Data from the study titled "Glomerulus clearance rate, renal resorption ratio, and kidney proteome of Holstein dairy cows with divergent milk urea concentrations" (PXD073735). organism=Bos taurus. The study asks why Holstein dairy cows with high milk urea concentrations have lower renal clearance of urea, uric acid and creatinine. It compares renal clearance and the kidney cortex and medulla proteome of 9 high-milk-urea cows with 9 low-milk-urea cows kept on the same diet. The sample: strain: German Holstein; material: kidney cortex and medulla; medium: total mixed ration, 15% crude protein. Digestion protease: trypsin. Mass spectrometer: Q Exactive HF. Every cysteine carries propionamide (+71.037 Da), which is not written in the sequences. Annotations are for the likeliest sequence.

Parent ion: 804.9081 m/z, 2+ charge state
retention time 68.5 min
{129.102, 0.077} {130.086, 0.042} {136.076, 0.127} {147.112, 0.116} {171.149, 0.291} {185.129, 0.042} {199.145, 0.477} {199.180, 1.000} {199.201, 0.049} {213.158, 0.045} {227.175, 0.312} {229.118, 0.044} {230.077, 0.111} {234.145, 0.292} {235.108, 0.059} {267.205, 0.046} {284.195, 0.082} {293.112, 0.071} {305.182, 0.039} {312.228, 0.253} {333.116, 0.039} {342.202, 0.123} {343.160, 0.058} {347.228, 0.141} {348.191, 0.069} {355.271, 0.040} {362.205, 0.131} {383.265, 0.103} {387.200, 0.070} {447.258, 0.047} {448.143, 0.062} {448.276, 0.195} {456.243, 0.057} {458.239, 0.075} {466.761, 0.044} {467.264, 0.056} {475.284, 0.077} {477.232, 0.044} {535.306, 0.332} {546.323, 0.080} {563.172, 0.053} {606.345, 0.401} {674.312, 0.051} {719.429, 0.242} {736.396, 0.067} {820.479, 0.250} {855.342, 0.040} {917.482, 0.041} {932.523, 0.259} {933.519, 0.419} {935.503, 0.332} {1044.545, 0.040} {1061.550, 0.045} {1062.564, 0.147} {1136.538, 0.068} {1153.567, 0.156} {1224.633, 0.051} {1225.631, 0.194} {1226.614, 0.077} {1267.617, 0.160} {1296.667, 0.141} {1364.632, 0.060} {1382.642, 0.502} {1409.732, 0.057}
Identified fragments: y1 +K = 147.11, y2 +S = 234.15, y3 +L = 347.23, y4 +T = 448.28, y5 +S = 535.31, y6 +A = 606.35, y7 +L = 719.43, y8 +T = 820.48, y9 +D = 935.50, y10 +W(+31.99) = 1153.57, y11 +N = 1267.62, y12 +D = 1382.64, b2 +LL = 227.18, b3 +D = 342.20, b4 +N = 456.24, b5 +W(+31.99) = 674.31, y1-H2O = 129.10, y1-NH3 = 130.09, y10-NH3 = 1136.54, y12-H2O = 1364.63, a2 = 199.18, int(LA) = 185.13, int(LD) = 229.12, int(DN) = 230.08, int(NW(+31.99)) = 333.12, int(LDN) = 343.16, int(DNW(+31.99)) = 448.14, int(DNW(+31.99)D) = 563.17
Likeliest peptide: LLDNW(+31.99)DTLASTLSK
Posterior probability: 0.90
Competing matches: none found
Chemical formula: C70H113N17O26; Monoisotopic mass: 1607.8043 Da; Bond coverage: 12 of 13; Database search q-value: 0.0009; From protein: Apolipoprotein A-I (APOA1, P15497); Protein positions: 69-82; Protein's organism: Bos taurus; Neutral mass: 1607.802 Da; Stretches of unproven order: none